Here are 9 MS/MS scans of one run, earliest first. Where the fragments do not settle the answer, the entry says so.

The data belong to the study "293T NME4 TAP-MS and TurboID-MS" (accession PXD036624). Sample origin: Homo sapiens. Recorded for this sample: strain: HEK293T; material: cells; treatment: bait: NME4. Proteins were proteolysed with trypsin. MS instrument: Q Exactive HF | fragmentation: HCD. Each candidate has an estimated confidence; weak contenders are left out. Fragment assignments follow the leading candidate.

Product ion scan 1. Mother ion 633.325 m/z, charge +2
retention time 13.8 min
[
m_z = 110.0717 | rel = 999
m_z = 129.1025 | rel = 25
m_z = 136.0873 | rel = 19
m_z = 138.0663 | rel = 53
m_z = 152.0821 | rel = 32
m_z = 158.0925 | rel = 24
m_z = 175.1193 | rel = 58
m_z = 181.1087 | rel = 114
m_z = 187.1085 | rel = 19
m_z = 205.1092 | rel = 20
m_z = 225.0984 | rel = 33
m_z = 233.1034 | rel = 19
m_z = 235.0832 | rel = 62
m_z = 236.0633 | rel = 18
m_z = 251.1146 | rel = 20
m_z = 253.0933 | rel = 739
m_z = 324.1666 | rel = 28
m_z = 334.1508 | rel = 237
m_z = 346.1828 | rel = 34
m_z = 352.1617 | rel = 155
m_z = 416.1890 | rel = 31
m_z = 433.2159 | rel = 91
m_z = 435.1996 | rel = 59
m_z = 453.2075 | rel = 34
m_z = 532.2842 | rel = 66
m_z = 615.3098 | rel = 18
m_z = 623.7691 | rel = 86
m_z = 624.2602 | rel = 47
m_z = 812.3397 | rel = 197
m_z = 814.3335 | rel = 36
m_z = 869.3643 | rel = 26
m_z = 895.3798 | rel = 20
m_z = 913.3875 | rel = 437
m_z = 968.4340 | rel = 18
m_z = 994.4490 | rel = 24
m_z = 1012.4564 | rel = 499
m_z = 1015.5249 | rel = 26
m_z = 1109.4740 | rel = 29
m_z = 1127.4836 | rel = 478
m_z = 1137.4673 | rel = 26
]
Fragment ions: none
Matches: no confident match

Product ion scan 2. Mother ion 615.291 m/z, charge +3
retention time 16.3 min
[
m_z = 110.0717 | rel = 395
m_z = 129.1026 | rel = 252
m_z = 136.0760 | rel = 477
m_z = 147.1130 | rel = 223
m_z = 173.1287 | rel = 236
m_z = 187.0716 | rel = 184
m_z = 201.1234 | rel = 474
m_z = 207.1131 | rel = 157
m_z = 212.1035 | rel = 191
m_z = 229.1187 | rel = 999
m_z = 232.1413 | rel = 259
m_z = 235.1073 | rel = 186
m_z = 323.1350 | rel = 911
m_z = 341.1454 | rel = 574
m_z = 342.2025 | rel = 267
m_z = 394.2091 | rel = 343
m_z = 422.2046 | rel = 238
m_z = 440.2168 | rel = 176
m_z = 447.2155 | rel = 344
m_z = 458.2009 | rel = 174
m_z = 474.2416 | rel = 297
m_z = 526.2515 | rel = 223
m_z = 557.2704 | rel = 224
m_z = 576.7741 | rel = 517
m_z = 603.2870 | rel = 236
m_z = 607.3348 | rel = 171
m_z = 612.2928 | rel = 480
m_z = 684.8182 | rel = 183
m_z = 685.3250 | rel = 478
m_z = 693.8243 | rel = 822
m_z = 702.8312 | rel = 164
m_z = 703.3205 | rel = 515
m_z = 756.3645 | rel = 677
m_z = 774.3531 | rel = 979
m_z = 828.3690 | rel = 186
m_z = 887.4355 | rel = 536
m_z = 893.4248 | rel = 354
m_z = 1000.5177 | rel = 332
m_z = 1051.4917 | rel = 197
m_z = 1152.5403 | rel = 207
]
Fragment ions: none
Matches: none found

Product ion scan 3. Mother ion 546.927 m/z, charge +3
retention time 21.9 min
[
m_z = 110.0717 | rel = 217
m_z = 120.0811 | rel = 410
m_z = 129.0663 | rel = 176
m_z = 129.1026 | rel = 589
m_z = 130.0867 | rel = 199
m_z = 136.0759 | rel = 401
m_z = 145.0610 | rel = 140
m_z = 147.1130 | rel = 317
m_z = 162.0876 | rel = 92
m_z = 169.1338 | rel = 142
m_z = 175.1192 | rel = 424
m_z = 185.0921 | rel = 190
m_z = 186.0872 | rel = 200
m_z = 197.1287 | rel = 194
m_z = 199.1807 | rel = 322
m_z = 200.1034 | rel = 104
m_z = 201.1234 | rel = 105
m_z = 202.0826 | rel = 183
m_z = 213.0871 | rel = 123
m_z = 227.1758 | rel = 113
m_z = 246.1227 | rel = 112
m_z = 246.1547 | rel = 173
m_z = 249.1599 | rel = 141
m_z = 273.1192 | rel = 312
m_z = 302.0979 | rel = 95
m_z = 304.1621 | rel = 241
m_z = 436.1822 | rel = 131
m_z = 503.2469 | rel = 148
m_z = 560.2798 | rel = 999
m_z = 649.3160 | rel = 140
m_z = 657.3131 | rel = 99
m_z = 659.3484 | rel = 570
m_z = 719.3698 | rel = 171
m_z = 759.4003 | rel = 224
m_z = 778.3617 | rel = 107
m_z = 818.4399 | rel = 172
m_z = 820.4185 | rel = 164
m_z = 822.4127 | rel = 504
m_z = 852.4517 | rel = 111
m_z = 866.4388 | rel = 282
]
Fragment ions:
ion	m/z
y1 +K	147.1130
y7	852.4517
y12++	657.3131
b2 +(+26.02)-LG	197.1287
y1-H2O	129.1026
y1-NH3	130.0867
y2-NH3	201.1234
a2	169.1338
immonium F	120.0811
Matches:
- (+26.02)-LGEGEGSMTKEEFAK | 40%

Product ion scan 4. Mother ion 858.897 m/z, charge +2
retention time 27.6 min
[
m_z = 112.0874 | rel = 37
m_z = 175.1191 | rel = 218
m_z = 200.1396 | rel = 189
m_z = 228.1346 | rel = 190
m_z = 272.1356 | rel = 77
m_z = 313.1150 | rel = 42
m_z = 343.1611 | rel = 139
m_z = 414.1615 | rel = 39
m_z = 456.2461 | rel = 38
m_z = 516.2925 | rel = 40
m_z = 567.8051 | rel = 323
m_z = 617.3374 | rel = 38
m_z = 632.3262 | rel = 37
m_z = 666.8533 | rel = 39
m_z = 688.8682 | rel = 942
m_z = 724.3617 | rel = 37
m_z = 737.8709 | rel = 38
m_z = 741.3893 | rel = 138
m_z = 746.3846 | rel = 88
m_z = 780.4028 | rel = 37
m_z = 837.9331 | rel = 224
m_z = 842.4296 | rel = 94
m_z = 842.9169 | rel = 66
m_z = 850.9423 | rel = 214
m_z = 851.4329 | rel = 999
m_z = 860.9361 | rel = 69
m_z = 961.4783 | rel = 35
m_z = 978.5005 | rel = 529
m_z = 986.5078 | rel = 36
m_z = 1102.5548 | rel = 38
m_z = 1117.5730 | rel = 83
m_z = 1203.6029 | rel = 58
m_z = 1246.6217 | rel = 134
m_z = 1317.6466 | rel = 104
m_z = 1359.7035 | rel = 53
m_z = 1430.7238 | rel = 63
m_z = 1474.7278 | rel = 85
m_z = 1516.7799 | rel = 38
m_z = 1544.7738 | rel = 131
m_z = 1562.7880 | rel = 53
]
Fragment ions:
ion	m/z
y1 +R	175.1191
y4 +NVQ	516.2925
y8	986.5078
b3 +(+26.02)-NGD	313.1150
b4 +T	414.1615
immonium R-NH3	112.0874
Matches:
- (+26.02)-NGDTSTEEPMLNVQR | 40%

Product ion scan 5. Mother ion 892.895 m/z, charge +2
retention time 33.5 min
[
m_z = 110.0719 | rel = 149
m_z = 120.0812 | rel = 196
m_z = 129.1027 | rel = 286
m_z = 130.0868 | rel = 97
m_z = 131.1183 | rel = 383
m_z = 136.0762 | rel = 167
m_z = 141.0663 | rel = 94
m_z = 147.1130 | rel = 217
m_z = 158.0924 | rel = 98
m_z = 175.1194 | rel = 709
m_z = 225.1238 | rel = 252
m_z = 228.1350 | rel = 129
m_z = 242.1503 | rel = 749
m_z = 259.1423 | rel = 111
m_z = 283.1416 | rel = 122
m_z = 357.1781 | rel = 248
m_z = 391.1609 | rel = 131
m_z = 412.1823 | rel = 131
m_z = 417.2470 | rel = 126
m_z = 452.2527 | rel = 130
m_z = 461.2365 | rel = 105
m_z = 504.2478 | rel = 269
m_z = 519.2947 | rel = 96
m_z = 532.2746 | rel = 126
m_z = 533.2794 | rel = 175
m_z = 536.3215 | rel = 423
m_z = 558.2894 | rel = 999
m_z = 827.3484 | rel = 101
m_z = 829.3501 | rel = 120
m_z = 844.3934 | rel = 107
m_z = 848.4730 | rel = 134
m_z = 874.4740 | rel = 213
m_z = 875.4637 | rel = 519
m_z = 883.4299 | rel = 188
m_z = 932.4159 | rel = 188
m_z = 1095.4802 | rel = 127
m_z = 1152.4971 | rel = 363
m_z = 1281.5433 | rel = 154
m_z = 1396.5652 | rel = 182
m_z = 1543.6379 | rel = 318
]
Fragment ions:
ion	m/z
y1 +K	147.1130
y4 +GQE	461.2365
y5 +P	558.2894
y8 +D(-18.01)NY	932.4159
y9 +Y	1095.4802
y10 +G	1152.4971
y11 +E	1281.5433
y12 +D	1396.5652
y13 +F	1543.6379
b2 +IQ	242.1503
b4 +FD	504.2478
y1-H2O	129.1027
y1-NH3	130.0868
y14-H2O++	827.3484
b2-NH3	225.1238
internal PGQ	283.1416
internal QFD	391.1609
internal PGQE	412.1823
immonium F	120.0812
immonium Y	136.0762
Matches:
- IQFDEGYD(-18.01)NYPGQEK | 85%
Molecular formula: C80H109N19O28
Bond coverage: 9 of 14
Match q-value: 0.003

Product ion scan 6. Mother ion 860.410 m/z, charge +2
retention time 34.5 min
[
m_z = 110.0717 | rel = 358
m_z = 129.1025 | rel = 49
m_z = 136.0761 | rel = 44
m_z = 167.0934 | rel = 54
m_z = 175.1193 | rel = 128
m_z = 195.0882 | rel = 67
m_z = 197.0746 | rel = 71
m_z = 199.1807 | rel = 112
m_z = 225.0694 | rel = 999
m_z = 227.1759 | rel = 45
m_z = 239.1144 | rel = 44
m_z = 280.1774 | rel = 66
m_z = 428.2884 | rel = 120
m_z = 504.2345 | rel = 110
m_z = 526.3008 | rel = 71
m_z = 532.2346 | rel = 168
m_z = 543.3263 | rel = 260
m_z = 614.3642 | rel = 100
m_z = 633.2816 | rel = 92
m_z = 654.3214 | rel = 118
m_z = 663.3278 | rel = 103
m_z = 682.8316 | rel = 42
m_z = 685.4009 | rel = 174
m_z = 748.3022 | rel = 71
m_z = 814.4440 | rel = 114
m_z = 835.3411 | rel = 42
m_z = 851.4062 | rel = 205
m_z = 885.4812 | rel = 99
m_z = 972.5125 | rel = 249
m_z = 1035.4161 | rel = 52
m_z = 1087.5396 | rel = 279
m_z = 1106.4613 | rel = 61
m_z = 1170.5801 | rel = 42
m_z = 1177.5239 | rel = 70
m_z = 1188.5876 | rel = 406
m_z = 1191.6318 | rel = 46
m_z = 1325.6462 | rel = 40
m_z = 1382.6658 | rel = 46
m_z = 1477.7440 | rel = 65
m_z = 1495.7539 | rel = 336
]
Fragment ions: none
Matches: unknown

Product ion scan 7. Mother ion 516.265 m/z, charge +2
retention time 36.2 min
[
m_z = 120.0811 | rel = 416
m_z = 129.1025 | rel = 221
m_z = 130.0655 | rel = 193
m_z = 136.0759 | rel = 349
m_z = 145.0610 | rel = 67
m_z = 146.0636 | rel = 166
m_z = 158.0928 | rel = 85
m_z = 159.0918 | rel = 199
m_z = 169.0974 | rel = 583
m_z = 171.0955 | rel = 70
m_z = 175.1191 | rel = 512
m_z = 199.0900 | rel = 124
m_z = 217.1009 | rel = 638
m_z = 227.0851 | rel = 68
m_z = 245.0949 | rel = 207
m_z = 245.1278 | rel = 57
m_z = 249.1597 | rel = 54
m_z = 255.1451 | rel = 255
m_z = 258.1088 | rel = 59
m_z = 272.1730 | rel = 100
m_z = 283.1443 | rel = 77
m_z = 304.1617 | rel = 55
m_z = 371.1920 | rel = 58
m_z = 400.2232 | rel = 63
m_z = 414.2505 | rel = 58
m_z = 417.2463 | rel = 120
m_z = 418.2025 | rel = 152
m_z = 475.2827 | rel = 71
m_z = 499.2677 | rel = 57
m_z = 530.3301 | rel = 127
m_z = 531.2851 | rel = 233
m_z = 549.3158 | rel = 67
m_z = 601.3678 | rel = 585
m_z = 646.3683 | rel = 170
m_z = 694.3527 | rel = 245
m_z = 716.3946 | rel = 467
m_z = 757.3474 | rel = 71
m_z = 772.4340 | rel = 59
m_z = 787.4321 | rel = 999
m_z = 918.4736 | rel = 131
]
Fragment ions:
ion	m/z
y1 +R	175.1191
y2 +E	304.1617
y3 +L	417.2463
y4 +L	530.3301
y5 +A	601.3678
y6 +D	716.3946
y7 +A	787.4321
y8 +M	918.4736
b2 +(+42.01)-AM	245.0949
y1-NH3	158.0928
y3-NH3	400.2232
b2-H2O	227.0851
a2	217.1009
internal ADA	258.1088
internal ADAL	371.1920
Matches:
- (+42.01)-AMADALLER | 85%
Molecular formula: C43H74N12O15S
Bond coverage: 8 of 8
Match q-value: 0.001

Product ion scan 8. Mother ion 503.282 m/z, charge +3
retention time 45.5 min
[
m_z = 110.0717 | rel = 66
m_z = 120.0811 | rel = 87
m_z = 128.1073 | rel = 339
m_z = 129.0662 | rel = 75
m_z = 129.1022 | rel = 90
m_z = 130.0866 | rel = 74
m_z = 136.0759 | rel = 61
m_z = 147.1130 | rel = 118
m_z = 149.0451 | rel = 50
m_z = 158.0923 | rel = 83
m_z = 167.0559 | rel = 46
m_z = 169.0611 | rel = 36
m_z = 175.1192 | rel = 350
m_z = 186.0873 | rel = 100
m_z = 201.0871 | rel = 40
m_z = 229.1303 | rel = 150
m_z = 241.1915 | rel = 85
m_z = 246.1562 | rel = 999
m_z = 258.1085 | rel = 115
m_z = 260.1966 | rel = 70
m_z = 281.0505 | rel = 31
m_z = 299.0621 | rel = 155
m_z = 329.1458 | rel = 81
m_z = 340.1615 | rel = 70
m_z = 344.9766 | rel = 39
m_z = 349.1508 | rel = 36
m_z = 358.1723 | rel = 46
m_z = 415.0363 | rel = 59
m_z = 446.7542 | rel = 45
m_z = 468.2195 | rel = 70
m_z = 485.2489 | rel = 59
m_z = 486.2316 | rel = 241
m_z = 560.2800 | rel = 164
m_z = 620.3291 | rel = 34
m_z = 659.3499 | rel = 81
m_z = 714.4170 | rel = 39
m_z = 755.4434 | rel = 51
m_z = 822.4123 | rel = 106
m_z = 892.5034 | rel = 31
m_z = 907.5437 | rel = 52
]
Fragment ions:
ion	m/z
y1 +K	147.1130
y2 +I	260.1966
y7	755.4434
y8 +H	892.5034
y8++	446.7542
y11++ +EAF	620.3291
y1-H2O	129.1022
y1-NH3	130.0866
a1	128.1073
a2	241.1915
immonium H	110.0717
immonium F	120.0811
Matches:
- (+42.01)-LLEAFHNQGPVIK | 40%

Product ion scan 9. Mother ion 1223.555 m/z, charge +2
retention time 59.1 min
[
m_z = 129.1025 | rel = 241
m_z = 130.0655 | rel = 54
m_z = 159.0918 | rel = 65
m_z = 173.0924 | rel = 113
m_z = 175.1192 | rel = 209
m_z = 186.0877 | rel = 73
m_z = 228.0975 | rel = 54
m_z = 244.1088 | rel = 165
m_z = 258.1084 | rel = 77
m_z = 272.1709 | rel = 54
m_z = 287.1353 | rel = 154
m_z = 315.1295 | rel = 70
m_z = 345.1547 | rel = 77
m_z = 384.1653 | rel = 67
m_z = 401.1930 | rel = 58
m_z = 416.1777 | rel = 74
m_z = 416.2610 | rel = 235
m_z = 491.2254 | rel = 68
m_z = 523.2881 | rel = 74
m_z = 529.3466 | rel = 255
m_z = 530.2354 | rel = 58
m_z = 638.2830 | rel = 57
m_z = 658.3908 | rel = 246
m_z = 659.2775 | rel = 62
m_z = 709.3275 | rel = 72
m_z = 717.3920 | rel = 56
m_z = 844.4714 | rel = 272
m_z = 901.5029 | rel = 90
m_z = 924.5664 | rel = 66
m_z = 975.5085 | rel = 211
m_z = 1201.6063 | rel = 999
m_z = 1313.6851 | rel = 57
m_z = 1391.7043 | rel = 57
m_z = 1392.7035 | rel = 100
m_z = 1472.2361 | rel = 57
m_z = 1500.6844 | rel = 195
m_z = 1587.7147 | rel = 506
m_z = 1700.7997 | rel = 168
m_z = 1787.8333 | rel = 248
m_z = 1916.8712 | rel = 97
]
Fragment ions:
ion	m/z
y1 +R	175.1192
y3 +LQ	416.2610
y4 +L	529.3466
y5 +E	658.3908
y6 +W	844.4714
y7 +M	975.5085
y9 +PE	1201.6063
y12 +D(-18.01)SD	1500.6844
y13 +S	1587.7147
y14 +L	1700.7997
y15 +S	1787.8333
y16 +E	1916.8712
b2 +GW	244.1088
b3 +T	345.1547
b5 +GQ	530.2354
b6 +E	659.2775
b4-H2O	384.1653
internal GQ	186.0877
internal QE	258.1084
internal TGQ	287.1353
internal GQE	315.1295
internal TGQE	416.1777
immonium W	159.0918
Matches:
- GWTGQESLSD(-18.01)SDPEMWELLQR | 35%
- GWTGQESLSDSD(-18.01)PEMWELLQR | 35%
- GWTGQESLSDS(-18.01)DPEMWELLQR | 15%
Localization is not certain.